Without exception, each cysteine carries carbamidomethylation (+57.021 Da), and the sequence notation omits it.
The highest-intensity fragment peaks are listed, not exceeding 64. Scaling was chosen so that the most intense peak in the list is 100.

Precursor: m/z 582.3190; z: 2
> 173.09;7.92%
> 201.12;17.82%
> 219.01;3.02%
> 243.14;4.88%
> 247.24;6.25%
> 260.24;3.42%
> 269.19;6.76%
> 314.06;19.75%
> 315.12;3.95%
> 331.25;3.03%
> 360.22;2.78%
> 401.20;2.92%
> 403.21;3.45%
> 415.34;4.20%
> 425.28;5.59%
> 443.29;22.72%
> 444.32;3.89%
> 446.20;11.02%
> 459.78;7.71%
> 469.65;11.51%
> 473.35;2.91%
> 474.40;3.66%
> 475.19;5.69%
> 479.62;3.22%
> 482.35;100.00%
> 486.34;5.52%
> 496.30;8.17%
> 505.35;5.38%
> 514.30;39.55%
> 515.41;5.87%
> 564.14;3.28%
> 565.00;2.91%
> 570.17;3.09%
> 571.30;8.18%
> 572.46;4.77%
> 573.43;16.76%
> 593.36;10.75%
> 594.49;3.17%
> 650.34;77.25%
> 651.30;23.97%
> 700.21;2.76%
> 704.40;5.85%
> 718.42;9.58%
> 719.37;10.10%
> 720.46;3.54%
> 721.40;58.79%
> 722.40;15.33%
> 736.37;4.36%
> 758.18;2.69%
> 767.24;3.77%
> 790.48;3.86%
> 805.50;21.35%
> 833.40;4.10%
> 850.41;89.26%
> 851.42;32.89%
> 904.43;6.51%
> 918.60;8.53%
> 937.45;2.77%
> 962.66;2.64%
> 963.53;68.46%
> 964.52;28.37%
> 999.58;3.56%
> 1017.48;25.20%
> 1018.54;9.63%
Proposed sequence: SLIEAGFDAIK (prob. 99%)
Calculated mass: 1162.6234 Da | Backbone bonds with an ion: 9 of 10 | Protein match: FAD-binding FR-type domain-containing protein (KP509_08G048700, A0A8T2UAA9) | Residues: 210-220 | Taxon: Ceratopteris richardii | Precursor neutral mass: 1162.623 Da | Order taken from the database: S1-L2
Peaks accounted for:
173.09 → a2
201.12 → b2
243.14 → y2-NH3
260.24 → y2
314.06 → b3
331.25 → y3
415.34 → a4
425.28 → b4-H2O
443.29 → b4
444.32 → b4 isotope
446.20 → y4
482.35 → y9^2+
496.30 → b5-H2O
514.30 → b5
515.41 → b5 isotope
571.30 → b6
573.43 → parent-H2O^2+
593.36 → y5
594.49 → y5 isotope
650.34 → y6
651.30 → y6 isotope
704.40 → y7-NH3
718.42 → b7
721.40 → y7
722.40 → y7 isotope
850.41 → y8
851.42 → y8 isotope
904.43 → b9
963.53 → y9
964.52 → y9 isotope
999.58 → b10-H2O
1017.48 → b10
1018.54 → b10 isotope

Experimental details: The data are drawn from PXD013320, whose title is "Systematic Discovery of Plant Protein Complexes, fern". Sample origin: Ceratopteris richardii. Sample details: run type: fraction series; material: frond extract; extract: native extract, size exclusion chromatography. Digestion of the proteins employed trypsin. The data come from Orbitrap Fusion. The fragment scans are low resolution (about ±0.5 m/z).